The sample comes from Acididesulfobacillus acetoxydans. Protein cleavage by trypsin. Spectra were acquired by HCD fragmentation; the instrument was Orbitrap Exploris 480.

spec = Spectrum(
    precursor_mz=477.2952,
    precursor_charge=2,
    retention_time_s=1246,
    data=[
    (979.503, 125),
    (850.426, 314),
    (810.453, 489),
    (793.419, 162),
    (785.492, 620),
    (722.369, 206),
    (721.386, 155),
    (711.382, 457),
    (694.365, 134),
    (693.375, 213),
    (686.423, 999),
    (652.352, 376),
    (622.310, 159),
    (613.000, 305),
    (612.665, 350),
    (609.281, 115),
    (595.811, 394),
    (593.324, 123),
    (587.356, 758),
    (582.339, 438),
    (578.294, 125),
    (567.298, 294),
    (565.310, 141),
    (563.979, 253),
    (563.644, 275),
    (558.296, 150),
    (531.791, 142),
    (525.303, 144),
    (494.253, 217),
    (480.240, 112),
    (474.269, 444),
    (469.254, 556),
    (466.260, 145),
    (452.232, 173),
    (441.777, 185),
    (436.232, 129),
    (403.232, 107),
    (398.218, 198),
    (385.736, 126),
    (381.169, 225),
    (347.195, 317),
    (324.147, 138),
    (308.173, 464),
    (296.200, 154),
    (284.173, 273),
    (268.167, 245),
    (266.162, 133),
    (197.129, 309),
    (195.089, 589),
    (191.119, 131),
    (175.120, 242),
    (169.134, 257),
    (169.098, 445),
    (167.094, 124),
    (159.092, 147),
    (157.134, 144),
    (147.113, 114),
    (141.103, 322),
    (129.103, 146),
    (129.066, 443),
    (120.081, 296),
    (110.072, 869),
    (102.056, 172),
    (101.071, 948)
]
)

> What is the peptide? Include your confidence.
APVVLAIDR (99%)

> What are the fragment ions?
141.103 a2
169.098 b2
175.120 y1
268.167 b3
296.200 int. PVV
403.232 y3
441.777 y8^2
474.269 y4
587.356 y5
686.423 y6
785.492 y7
Likely interfering peptide: GALGHWVEIANHK, charge 3, m/z 477.92; its peaks: b2 129.066, y1 147.113, y2 284.173, y3 398.218, b5 436.232, y4 469.254, y5 582.339, b6 622.310, y6 711.382, b7 721.386, y7 810.453, b8 850.426